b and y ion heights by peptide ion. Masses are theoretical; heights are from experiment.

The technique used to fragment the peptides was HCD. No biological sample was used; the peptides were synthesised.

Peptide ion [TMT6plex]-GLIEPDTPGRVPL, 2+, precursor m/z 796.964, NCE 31
-----
739.446 <100.00> y7
854.473 <83.01> y8
642.402 <62.99> b4
951.526 <42.99> y9
633.356 <39.99> b10 2+
682.890 <26.00> b11 2+
513.360 <23.00> b3
400.276 <22.00> b2
229.155 <17.00> y2
955.530 <16.00> b7
1080.568 <15.00> y10
638.398 <12.00> y6
731.417 <11.00> b12 2+
287.192 <10.00> b1
1193.652 <10.00> y11
1306.737 <4.00> y12
1364.774 <4.00> b11
328.223 <2.00> y3
-----

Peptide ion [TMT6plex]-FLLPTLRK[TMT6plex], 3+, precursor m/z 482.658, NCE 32
-----
603.407 <100.00> b3
490.323 <66.11> b2
535.368 <45.75> y7 2+
376.276 <42.38> y1
535.850 <32.20> b7 2+
377.239 <22.03> b1
801.507 <20.34> b5
478.826 <18.64> y6 2+
843.561 <15.26> y5
323.234 <8.47> y3 2+
422.284 <8.47> y5 2+
914.591 <5.08> b6
-----

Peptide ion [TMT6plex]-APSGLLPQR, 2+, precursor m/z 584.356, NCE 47
-----
301.207 <100.00> b1
175.119 <93.80> y1
542.314 <66.99> b4
400.230 <50.54> y3
655.398 <47.41> b5
867.505 <24.74> y8
513.314 <9.28> y4
768.482 <9.28> b6
770.452 <9.28> y7
485.292 <8.25> b3
683.420 <7.21> y6
303.178 <5.15> y2
626.398 <4.12> y5
-----

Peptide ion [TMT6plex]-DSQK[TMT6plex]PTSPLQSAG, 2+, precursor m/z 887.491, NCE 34
-----
601.843 <100.00> b7 2+
770.940 <99.02> b10 2+
706.911 <85.99> b9 2+
345.197 <48.00> b1
814.456 <37.99> b11 2+
558.327 <35.01> b6 2+
917.546 <34.01> b4
560.288 <20.00> b3
572.304 <20.00> y6
650.369 <17.00> b8 2+
849.975 <14.00> b12 2+
432.229 <12.00> b2
147.076 <11.00> y2
362.167 <11.00> y4
1202.678 <11.00> b7
857.436 <9.00> y9
1115.646 <8.00> b6
1412.815 <6.00> b9
234.108 <4.00> y3
659.336 <4.00> y7
1214.694 <4.00> y10
1429.785 <4.00> y12
1014.598 <2.00> b5
-----

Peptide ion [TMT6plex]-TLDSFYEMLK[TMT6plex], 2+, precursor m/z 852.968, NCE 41
-----
559.329 <100.00> b3
376.276 <72.02> y1
331.218 <54.98> b1
1085.535 <43.99> b7
646.361 <39.99> b4
793.429 <37.01> b5
489.360 <34.01> y2
620.400 <30.00> y3
956.493 <27.00> b6
444.302 <23.00> b2
912.506 <18.01> y5
749.443 <17.00> y4
1146.607 <14.00> y7
1216.576 <13.00> b8
1261.634 <6.00> y8
1059.575 <4.00> y6
1329.660 <4.00> b9
1374.718 <4.00> y9
-----

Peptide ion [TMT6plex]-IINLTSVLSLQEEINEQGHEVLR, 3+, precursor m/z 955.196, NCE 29
-----
1081.538 <100.00> y9
970.613 <81.98> b7
1083.698 <77.00> b8
871.545 <60.01> b6
1452.708 <58.98> y12
1194.623 <56.01> y10
1170.729 <49.00> b9
1323.665 <49.00> y11
1580.766 <45.00> y13
710.394 <41.99> y6
838.453 <39.99> y7
784.513 <35.01> b5
967.496 <33.01> y8
343.254 <26.00> b1
683.465 <26.00> b4
516.314 <24.00> y4
175.119 <23.00> y1
1780.882 <20.00> y15
288.203 <18.99> y2
387.271 <18.01> y3
653.373 <17.00> y5
726.857 <17.00> y12 2+
541.273 <14.00> y9 2+
1283.814 <13.00> b10
1411.872 <13.00> b11
1693.850 <13.00> y14
847.429 <12.00> y14 2+
890.945 <12.00> y15 2+
1288.692 <12.00> b21 2+
1669.957 <12.00> b13
570.381 <11.00> b3
597.815 <10.00> y10 2+
1174.637 <9.00> b19 2+
662.336 <8.00> y11 2+
1345.234 <8.00> b22 2+
1540.915 <7.00> b12
456.338 <6.00> b2
-----

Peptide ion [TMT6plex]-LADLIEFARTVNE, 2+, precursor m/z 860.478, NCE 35
-----
529.318 <100.00> b3
343.254 <52.00> b1
884.529 <37.99> b6
642.402 <34.01> b4
1191.637 <33.01> y10
755.486 <30.00> b5
414.291 <23.00> b2
836.426 <22.00> y7
786.951 <15.00> b12 2+
1377.701 <15.00> y12
629.871 <14.00> b9 2+
262.103 <13.00> y2
965.469 <12.00> y8
1031.597 <10.00> b7
1078.553 <10.00> y9
1306.664 <8.00> y11
689.358 <7.00> y6
680.395 <6.00> b10 2+
729.930 <6.00> b11 2+
1102.635 <6.00> b8
618.321 <3.00> y5
462.219 <2.00> y4
-----

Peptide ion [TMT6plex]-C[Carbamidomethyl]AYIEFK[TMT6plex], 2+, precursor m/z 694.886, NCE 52
-----
390.201 <100.00> b1
461.238 <56.98> b2
624.301 <24.00> b3
376.276 <15.00> y1
523.344 <7.00> y2
737.385 <4.00> b4
652.387 <3.00> y3
765.471 <1.00> y4
866.428 <1.00> b5
-----

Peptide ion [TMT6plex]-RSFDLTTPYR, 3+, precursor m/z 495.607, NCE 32
-----
368.203 <100.00> b4 2+
750.414 <50.00> y6
525.793 <32.01> b7 2+
637.330 <27.00> y5
435.235 <26.00> y3
175.119 <24.00> y1
536.283 <17.00> y4
475.269 <11.00> b6 2+
655.851 <10.00> b9 2+
424.745 <6.00> b5 2+
237.155 <5.00> b2 2+
735.399 <5.00> b4
193.639 <4.00> b1 2+
218.121 <4.00> y3 2+
574.319 <4.00> b8 2+
1050.578 <4.00> b7
865.441 <3.00> y7
1012.510 <3.00> y8
310.690 <2.00> b3 2+
338.182 <2.00> y2
949.530 <2.00> b6
1099.542 <1.00> y9
-----